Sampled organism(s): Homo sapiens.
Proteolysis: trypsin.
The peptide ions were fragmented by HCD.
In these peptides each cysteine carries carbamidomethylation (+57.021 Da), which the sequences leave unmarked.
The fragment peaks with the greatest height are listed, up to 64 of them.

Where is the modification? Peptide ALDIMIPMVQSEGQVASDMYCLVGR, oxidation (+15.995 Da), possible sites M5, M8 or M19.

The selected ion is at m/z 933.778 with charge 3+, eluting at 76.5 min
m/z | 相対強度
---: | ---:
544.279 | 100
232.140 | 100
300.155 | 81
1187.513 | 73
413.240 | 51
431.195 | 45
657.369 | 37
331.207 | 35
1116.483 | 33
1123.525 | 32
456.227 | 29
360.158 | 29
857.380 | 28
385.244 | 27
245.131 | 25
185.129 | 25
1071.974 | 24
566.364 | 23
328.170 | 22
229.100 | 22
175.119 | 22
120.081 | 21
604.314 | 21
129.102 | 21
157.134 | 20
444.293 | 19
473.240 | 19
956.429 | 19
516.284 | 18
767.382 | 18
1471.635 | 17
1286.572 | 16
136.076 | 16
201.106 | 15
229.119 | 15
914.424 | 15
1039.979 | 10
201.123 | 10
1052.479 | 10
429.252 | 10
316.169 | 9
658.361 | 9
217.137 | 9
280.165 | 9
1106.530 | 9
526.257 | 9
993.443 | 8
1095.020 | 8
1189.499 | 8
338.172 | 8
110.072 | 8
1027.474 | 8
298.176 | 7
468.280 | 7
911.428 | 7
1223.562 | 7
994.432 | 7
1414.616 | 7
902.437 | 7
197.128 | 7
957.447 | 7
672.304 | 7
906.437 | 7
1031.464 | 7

The site of modification is M19; the peptide is ALDIMIPMVQSEGQVASDM[Oxidation]YCLVGR. The assignment to M19 agrees with y9 at 1116.483, y10 at 1187.513 and y11 at 1286.572, while the assignment to M8 does not. With the modification on M19 there is a fit to b5 at 544.279, b6 at 657.369 and y10 at 1187.513; with it on M5 there is not.

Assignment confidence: confident, 99%
Explained peaks: b5 = 544.28, y2 = 232.14, b3 = 300.16, y10 = 1187.51, b4 = 413.24, b6 = 657.37, y3 = 331.21, y9 = 1116.48, y10-CH4SO = 1123.53, PMVQ internal = 456.23, DIM internal = 360.16, a4 = 385.24, IM internal = 245.13, b2 = 185.13, y19^2 = 1071.97, PMV internal = 328.17, PM internal = 229.10, y1 = 175.12, y5 = 604.31, a2 = 157.13, y4 = 444.29, LDIM internal = 473.24, a5 = 516.28, y6 = 767.38, y11 = 1286.57, imm(Y) = 136.08, PM-CO internal = 201.11, LD internal = 229.12, y7 = 914.42, y19-CH4SO^2 = 1039.98, LD-CO internal = 201.12, y9-CH4SO = 1052.48, IM-CO internal = 217.14, PMVQSE internal = 672.30